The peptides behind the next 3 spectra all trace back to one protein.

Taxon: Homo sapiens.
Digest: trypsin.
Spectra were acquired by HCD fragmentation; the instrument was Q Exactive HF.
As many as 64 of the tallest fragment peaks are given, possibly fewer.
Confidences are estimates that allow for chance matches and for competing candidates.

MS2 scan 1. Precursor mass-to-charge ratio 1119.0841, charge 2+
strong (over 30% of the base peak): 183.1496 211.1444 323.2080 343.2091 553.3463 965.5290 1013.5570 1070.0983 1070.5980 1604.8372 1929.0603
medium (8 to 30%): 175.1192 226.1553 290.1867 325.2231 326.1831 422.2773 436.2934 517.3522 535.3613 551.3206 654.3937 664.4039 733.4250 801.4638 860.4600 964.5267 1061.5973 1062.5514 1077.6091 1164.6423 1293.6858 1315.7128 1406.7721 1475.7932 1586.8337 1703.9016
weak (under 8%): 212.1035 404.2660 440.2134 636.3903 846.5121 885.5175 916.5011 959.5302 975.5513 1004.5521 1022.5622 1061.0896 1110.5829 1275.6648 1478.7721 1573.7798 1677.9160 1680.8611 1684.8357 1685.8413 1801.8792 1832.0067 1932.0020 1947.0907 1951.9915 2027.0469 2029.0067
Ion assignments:
  1013.5570 y18-H3PO4^2
  1070.5980 parent-H3PO4^2 iso1
  183.1496 a2
  1070.0983 parent-H3PO4^2
  323.2080 int(PPK)
  1929.0603 y17-H3PO4
  211.1444 b2
  553.3463 y5
  1604.8372 y14-H3PO4
  343.2091 y3
  226.1553 int(PK)
  1164.6423 y10
  1703.9016 y15-H3PO4
  1062.5514 y18^2
  964.5267 y8
  654.3937 y6
  535.3613 b5
  1475.7932 y13-H3PO4
  1293.6858 y11
  801.4638 y7
  175.1192 y1
  290.1867 b3-H2O
  1406.7721 y12
  664.4039 b6
  517.3522 b5-H2O
  733.4250 b7-H3PO4
  326.1831 y3-NH3
  551.3206 int(PPKVE)
  1077.6091 y9
  436.2934 b4
  325.2231 int(PKV)
  422.2773 int(PPKV)
  1832.0067 y16-H3PO4
  916.5011 y16-H3PO4^2
  846.5121 b8-H3PO4
  1685.8413 b14 iso1
  975.5513 b9-H3PO4
  1573.7798 y13
  1684.8357 b14
  1110.5829 parent-NH3^2
  1801.8792 y15
  636.3903 y6-H2O
  1275.6648 y11-H2O
Proposed peptide: LPPKVES[Phospho]LESLYFTPIPAR
ID confidence: 0.99

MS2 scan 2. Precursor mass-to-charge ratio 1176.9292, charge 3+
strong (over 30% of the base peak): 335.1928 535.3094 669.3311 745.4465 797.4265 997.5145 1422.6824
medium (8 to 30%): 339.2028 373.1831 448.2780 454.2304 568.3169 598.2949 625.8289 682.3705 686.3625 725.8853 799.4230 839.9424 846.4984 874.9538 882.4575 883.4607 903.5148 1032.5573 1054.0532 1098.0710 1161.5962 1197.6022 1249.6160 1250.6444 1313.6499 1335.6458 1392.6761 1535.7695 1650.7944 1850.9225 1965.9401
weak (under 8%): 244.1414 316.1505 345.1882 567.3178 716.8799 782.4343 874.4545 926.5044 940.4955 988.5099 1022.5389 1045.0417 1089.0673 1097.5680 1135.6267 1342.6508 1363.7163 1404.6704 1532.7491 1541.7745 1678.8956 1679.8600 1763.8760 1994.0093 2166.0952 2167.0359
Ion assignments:
  797.4265 b7
  745.4465 y7
  997.5145 b18^2
  1422.6824 y13
  335.1928 y3
  535.3094 y5
  669.3311 b6
  839.9424 b15^2
  903.5148 y9
  1335.6458 y12
  1032.5573 y10
  454.2304 int(PQLD)
  625.8289 b11^2
  1535.7695 y14
  373.1831 b3
  1650.7944 y15
  1250.6444 b11
  1161.5962 y11
  883.4607 b16^2
  598.2949 b5
  1965.9401 y18
  448.2780 y4
  1392.6761 b25^2
  1054.0532 b19^2
  568.3169 b10^2
  1850.9225 y17
  682.3705 b12^2
  1098.0710 b20^2 iso1
  874.9538 b16-NH3^2
  846.4984 y8
  1313.6499 b23^2
  725.8853 b13^2
  339.2028 int(PQL)
  716.8799 b13-H2O^2
  567.3178 int(PQLDL)
  1532.7491 b28-NH3^2
  1678.8956 b15
  1045.0417 b19-H2O^2
  1022.5389 b9
  1404.6704 y13-H2O
  782.4343 b14^2
  1763.8760 y16
  874.4545 b16-H2O^2
  244.1414 b2
  316.1505 int(DLS)
  1135.6267 b10
  1097.5680 b20^2
  988.5099 b18-H2O^2
  345.1882 a3
  1089.0673 b20-NH3^2
  1994.0093 b18
Proposed peptide: SREPQAKPQLDLSIDSLDLSC[Propionamide]EEGTPLSITSK
ID confidence: 0.90

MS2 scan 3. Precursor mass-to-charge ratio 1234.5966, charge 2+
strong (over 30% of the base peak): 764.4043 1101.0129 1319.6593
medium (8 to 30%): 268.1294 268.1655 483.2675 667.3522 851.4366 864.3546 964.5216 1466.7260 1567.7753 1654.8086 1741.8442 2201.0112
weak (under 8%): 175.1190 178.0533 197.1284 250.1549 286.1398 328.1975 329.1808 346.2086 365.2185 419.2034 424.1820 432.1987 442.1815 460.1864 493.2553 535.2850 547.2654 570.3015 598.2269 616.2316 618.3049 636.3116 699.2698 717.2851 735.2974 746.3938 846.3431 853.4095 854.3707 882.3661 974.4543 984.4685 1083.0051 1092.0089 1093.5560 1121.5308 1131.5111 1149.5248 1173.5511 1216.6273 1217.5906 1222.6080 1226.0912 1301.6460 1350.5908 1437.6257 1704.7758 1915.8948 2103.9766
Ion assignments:
  764.4043 y7
  1319.6593 y12
  1101.0129 y20^2
  851.4366 y8
  1466.7260 y13
  667.3522 y6
  268.1655 b3
  2201.0112 y20
  268.1294 int(PST-H2O)
  964.5216 y9
  483.2675 y4
  1654.8086 y15
  1567.7753 y14
  1741.8442 y16
  1093.5560 y10
  1149.5248 b11
  460.1864 int(PSTC[Propionamide])
  746.3938 y7-H2O
  1915.8948 y17
  250.1549 b3-H2O
  346.2086 y3
  1092.0089 y20-H2O^2
  1301.6460 y12-H2O
  286.1398 int(PST)
  1131.5111 b11-H2O
  419.2034 int(PPSH)
  570.3015 y5
  329.1808 y3-NH3
  1222.6080 y11
  328.1975 y3-H2O
  197.1284 int(PV)
  1704.7758 b16
  365.2185 b4
  547.2654 int(PPSHQ)
  535.2850 b6-H2O
  2103.9766 y19
  1121.5308 a11
Proposed peptide: APVPSTC[Propionamide]SSTFPEELSPPSHQAK
ID confidence: 0.90

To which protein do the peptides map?
Nuclear mitotic apparatus protein 1 (NUMA1, Q14980).